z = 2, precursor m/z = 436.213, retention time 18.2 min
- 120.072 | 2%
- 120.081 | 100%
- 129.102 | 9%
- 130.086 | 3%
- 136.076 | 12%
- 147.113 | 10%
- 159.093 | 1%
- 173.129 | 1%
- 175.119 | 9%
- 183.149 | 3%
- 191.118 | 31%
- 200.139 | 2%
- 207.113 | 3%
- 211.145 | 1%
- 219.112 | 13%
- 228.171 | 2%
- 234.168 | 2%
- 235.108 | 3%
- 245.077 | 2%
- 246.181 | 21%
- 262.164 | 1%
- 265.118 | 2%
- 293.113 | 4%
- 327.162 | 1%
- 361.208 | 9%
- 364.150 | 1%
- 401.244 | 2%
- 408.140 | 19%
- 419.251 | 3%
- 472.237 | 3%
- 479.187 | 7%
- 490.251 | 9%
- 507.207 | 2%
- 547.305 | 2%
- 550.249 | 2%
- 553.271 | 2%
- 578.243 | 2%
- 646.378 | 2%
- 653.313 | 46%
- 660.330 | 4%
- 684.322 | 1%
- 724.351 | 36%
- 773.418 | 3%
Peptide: FAYEDVK
Conf.: confident
Modifications: none; Chemical formula: C41H58N8O13; Share of listed intensity explained: 87%; Backbone bonds with an ion: 6 of 6; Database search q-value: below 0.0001; Order taken from the database: none
Peak assignments: {"imm(F)": 120.081, "y1-H2O": 129.102, "y1-NH3": 130.086, "imm(Y)": 136.076, "y1": 147.113, "a2": 191.118, "internal AY-CO": 207.113, "b2": 219.112, "y2-H2O": 228.171, "internal AY": 235.108, "internal ED": 245.077, "y2": 246.181, "internal YE-CO": 265.118, "internal YE": 293.113, "y5^2": 327.162, "y3": 361.208, "internal AYE": 364.150, "internal YED": 408.140, "y4-H2O": 472.237, "y4": 490.251, "internal YEDV": 507.207, "y5": 653.313, "y6": 724.351}

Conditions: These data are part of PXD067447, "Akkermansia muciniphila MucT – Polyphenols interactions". Sample from Akkermansia muciniphila ATCC BAA-835. The sample: strain: MucT (ATCC BAA-835); material: cells; medium: basal medium; treatment: vehicle control; time: 12 h. Digest: trypsin. Measured on Orbitrap Exploris 480 (HCD).